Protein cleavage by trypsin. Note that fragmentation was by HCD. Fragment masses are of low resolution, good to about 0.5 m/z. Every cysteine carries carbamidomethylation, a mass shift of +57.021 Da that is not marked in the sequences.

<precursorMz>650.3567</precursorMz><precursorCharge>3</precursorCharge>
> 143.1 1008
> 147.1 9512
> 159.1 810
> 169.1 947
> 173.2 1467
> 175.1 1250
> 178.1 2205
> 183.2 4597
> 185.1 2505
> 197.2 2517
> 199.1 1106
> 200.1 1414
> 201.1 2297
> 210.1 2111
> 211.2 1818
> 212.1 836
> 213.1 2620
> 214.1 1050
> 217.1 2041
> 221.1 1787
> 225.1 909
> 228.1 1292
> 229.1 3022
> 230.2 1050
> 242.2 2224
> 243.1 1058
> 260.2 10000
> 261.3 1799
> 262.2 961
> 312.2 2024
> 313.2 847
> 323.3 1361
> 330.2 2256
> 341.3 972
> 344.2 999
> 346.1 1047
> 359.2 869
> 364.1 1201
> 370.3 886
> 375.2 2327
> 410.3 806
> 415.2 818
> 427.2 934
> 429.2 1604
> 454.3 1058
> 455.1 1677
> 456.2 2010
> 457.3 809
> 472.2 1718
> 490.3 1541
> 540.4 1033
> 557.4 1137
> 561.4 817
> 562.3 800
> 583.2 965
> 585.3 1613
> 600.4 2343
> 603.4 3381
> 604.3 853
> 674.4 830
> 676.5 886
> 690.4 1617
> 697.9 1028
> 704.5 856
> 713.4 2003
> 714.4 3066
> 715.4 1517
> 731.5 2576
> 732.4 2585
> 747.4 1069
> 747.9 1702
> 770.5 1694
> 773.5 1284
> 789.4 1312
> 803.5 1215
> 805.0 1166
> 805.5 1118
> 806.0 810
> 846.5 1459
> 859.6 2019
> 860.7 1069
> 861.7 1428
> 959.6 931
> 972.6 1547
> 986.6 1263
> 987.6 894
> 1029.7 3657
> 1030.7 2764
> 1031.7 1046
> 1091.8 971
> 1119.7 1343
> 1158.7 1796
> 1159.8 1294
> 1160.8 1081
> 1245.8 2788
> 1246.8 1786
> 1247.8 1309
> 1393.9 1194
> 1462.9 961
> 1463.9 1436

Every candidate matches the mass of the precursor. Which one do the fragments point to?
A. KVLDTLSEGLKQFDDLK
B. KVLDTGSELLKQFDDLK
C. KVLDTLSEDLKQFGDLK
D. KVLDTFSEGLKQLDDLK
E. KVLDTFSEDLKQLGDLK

Choice D, KVLDTFSEGLKQLDDLK. The counts of b and y ions that match are 13 for A, 14 for B, 12 for C, 20 for D and 16 for E.

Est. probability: 0.99
Assigned peaks: 147.1 y1, 260.2 y2, 375.2 y3, 490.3 y4, 603.4 y5, 731.5 y6, 859.6 y7, 972.6 y8, 1029.7 y9, 1158.7 y10, 1245.8 y11, 747.4 y13++, 805.0 y14++, 861.7 y15++, 228.1 b2, 341.3 b3, 456.2 b4, 229.1 b4++, 557.4 b5, 704.5 b6, 242.2 y2-H2O, 585.3 y5-H2O, 713.4 y6-H2O, 714.4 y6-NH3, 210.1 b2-H2O, 323.3 b3-H2O, 773.5 b7-H2O, 200.1 a2, 457.3 b4 isotope, 604.3 y5 isotope, 715.4 y6-NH3 isotope, 860.7 y7 isotope, 1030.7 y9 isotope, 1159.8 y10 isotope, 1246.8 y11 isotope